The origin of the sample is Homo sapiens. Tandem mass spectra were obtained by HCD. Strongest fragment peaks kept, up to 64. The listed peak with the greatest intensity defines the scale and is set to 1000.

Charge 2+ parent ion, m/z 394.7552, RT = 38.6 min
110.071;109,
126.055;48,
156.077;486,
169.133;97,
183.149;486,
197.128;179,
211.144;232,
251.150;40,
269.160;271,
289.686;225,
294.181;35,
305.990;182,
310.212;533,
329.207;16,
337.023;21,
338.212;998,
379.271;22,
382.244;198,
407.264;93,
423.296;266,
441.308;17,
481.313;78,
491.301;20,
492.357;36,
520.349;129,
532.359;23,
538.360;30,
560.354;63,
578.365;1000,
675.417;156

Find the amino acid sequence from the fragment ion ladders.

The neutral mass calculated from the precursor m/z 394.7552 and charge 2+ is 787.496 Da.

y series read C-terminus first; origin at water plus a proton (19.018):
y1 156.077: +137.059 = H
y2 269.160: +113.083 = L/I
y3 382.244: +113.084 = L/I
y4 481.313: +99.069 = V
y5 578.365: +97.052 = P
y6 675.417: +97.052 = P
Last y ion to MH+: 113.09 = L/I

In the b series, reading runs from the N-terminus and begins at a proton (1.007):
b2 211.144: +210.137 = a gap (could be L/I + P, in either order)
b4 407.264: +196.120 = a gap (could be P + V, in either order)
b5 520.349: +113.085 = L/I
From the last b ion to the whole peptide (MH+, less water): 250.14 = a gap (could be H + L/I, in either order)

Answer: the peptide is LPPVLLH, with calculated mass 787.496 Da. The mass differences alone cannot distinguish L from I.

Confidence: high, 99%
Ion assignments:
156.077,y1
269.160,y2
382.244,y3
481.313,y4
578.365,y5
289.686,y5²⁺
675.417,y6
338.212,y6²⁺
211.144,b2
407.264,b4
520.349,b5
251.150,y2-H2O
183.149,a2
379.271,a4
492.357,a5
169.133,internal PV-CO
197.128,internal PV
294.181,internal PPV
310.212,internal PVL
423.296,internal PVLL
110.071,immonium H